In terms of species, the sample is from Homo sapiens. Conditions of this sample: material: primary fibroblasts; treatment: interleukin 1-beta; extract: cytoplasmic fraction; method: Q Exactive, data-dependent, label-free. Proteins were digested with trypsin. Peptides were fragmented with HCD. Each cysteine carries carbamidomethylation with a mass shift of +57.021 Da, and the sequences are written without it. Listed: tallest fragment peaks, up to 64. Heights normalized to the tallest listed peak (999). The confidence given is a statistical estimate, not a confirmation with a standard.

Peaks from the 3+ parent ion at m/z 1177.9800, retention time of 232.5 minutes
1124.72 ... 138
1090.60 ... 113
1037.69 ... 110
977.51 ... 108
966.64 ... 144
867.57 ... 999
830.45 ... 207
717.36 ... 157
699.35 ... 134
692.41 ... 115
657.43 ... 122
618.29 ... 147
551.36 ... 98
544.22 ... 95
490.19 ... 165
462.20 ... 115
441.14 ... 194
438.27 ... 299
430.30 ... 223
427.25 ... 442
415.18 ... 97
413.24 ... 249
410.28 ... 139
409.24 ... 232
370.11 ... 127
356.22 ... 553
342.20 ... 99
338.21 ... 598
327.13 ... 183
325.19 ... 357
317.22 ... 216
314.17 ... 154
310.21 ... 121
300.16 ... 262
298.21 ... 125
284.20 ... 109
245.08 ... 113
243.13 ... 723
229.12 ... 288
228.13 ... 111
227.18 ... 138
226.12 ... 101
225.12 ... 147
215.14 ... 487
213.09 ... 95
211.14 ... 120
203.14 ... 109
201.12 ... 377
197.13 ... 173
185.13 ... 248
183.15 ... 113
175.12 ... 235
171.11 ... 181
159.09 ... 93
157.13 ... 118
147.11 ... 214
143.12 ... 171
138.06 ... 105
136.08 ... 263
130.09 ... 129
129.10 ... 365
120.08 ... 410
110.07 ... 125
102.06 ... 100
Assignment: ELLAVPDNYKVIFLQGGGCGQFSAVPLNLIGLK as its M+1 isotope
Chance of being right: 85%
Other candidates: n/a
Molecular formula: C163H260N40O45S; Calculated mass: 3529.9007 Da; Matched intensity: 71%; Backbone bonds with an ion: 9 of 32; Protein: Phosphoserine aminotransferase (PSAT1, Q9Y617); Observed mass: 3530.918 Da (M+1 peak)
Explained peaks: 102.06 = a1, 120.08 = immonium F, 129.10 = y1-H2O, 130.09 = y1-NH3, 136.08 = immonium Y, 143.12 = int AV-CO, 147.11 = y1, 157.13 = int LA-CO, 171.11 = int AV, 183.15 = int PL-CO, 185.13 = int LA, 197.13 = int VP, 211.14 = int PL, 213.09 = int PD, 215.14 = a2, 225.12 = b2-H2O, 227.18 = int LL, 228.13 = int LN, 243.13 = b2, 284.20 = int LAV, 298.21 = int LLA, 310.21 = int VPL, 317.22 = y3, 325.19 = int PLN, 327.13 = int PDN, 338.21 = b3-H2O, 356.22 = b3, 409.24 = b4-H2O, 427.25 = b4, 430.30 = y4, 438.27 = int PLNL, 490.19 = int PDNY, 551.36 = int PLNLI, 618.29 = int PDNYK, 657.43 = y6, 717.36 = int PDNYKV, 867.57 = y8, 966.64 = y9